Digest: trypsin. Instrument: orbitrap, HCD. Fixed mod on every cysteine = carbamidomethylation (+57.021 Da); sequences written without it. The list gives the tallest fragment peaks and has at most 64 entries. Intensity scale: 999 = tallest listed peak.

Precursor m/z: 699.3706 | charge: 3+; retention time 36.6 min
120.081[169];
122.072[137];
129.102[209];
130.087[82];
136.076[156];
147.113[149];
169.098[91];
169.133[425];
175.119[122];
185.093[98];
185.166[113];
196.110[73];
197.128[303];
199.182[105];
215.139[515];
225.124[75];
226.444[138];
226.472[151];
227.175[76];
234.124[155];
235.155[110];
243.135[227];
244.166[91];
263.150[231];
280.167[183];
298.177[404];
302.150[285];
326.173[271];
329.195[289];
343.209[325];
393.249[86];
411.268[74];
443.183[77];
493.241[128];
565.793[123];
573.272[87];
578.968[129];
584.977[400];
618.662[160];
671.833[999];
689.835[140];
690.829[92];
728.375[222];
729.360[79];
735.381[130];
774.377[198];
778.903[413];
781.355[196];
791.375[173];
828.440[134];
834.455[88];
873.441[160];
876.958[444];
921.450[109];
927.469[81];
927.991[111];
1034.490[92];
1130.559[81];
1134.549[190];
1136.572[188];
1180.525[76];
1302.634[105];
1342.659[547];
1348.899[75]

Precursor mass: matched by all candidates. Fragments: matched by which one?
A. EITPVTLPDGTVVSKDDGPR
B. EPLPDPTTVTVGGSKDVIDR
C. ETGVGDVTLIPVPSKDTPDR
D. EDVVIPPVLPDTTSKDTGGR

Which one? A, EITPVTLPDGTVVSKDDGPR. b and y ion matches: 14 for A, 1 for B, 1 for C and 2 for D.

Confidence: confident
Interpreted peaks: 169.133 [int. PV-CO], 175.119 [y1], 197.128 [int. PV], 215.139 [a2], 225.124 [b2-H2O], 243.135 [b2], 280.167 [int. TPV-H2O], 298.177 [int. TPV], 326.173 [b3-H2O], 329.195 [y3], 565.793 [y11++], 584.977 [y17+++], 618.662 [y18+++], 671.833 [y13++], 728.375 [y14++], 774.377 [y7], 778.903 [y15++], 828.440 [y16++], 873.441 [y8], 876.958 [y17++], 927.469 [y18++], 1130.559 [y11], 1342.659 [y13]